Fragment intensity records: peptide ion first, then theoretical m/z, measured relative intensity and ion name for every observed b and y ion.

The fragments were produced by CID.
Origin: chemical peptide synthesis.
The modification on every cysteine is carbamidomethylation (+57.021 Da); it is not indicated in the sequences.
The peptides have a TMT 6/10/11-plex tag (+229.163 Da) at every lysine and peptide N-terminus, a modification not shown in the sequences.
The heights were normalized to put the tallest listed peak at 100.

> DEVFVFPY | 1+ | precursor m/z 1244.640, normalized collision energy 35
474.240,15 "b2+"; 573.308,23 "b3+"
720.377,62 "b4+"; 819.445,100 "b5+"
966.513,100 "b6+"; 1063.566,3 "b7+"

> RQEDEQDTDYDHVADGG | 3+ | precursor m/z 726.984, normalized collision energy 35
322.190,2 "b3++"; 379.703,16 "b4++"
418.193,1 "y5+"; 444.225,4 "b5++"
508.254,2 "b6++"; 555.252,5 "y6+"
565.767,20 "b7++"; 582.726,7 "y11++"
616.291,2 "b8++"; 646.755,1 "y12++"
670.279,2 "y7+"; 673.805,41 "b9++"
755.336,7 "b10++"; 758.399,3 "b4+"
812.850,100 "b11++"; 833.342,4 "y8+"
881.379,39 "b12++"; 930.914,9 "b13++"
1049.417,4 "y10+"; 1421.545,1 "y13+"

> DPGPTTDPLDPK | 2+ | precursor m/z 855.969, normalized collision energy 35
345.197,10 "b1+"; 376.276,5 "y1+"
473.328,100 "y2+"; 499.271,1 "b3+"
588.355,2 "y3+"; 683.874,10 "y11++"
798.419,28 "b6+"; 913.519,40 "y6+"
1123.583,2 "b9+"; 1212.667,1 "y9+"
1238.610,80 "b10+"; 1366.742,10 "y11+"

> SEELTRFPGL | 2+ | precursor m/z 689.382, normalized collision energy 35
286.176,15 "y3+"; 317.202,6 "b1+"
345.700,1 "y6++"; 433.245,9 "y4+"
446.245,17 "b2+"; 466.764,3 "y8++"
473.264,62 "b6++"; 546.798,32 "b7++"
575.287,36 "b3+"; 589.346,6 "y5+"
595.324,5 "b8++"; 623.835,100 "b9++"
789.419,10 "b5+"; 803.477,23 "y7+"
932.520,18 "y8+"; 945.520,9 "b6+"
1061.563,8 "y9+"; 1092.589,3 "b7+"

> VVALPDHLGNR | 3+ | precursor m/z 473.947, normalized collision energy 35
175.119,5 "y1+"; 230.137,12 "y4++"
289.162,2 "y2+"; 298.667,59 "y5++"
329.239,4 "b1+"; 346.183,62 "y3+"
356.180,4 "y6++"; 404.707,92 "y7++"
428.307,9 "b2+"; 459.267,59 "y4+"
461.249,17 "y8++"; 481.287,61 "b7++"
499.344,64 "b3+"; 537.829,27 "b8++"
546.301,3 "y10++"; 566.340,3 "b9++"
596.326,22 "y5+"; 612.428,100 "b4+"
623.361,19 "b10++"; 711.353,11 "y6+"
808.406,27 "y7+"; 824.508,31 "b6+"
921.490,1 "y8+"

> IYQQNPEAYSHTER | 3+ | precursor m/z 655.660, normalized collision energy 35
271.638,2 "y4++"; 304.162,4 "y2+"
315.154,5 "y5++"; 343.254,14 "b1+"
396.685,5 "y6++"; 405.209,10 "y3+"
432.204,11 "y7++"; 496.725,2 "y8++"
506.318,33 "b2+"; 542.268,16 "y4+"
545.252,74 "y9++"; 602.273,14 "y10++"
629.300,41 "y5+"; 634.376,100 "b3+"
730.332,1 "y12++"; 762.435,34 "b4+"
780.886,3 "b11++"; 792.363,39 "y6+"
811.863,3 "y13++"; 831.410,10 "b12++"
863.401,46 "y7+"; 876.478,80 "b5+"
895.931,17 "b13++"; 992.443,9 "y8+"
1089.496,45 "y9+"; 1102.573,3 "b7+"
1173.610,6 "b8+"; 1203.539,4 "y10+"
1336.673,2 "b9+"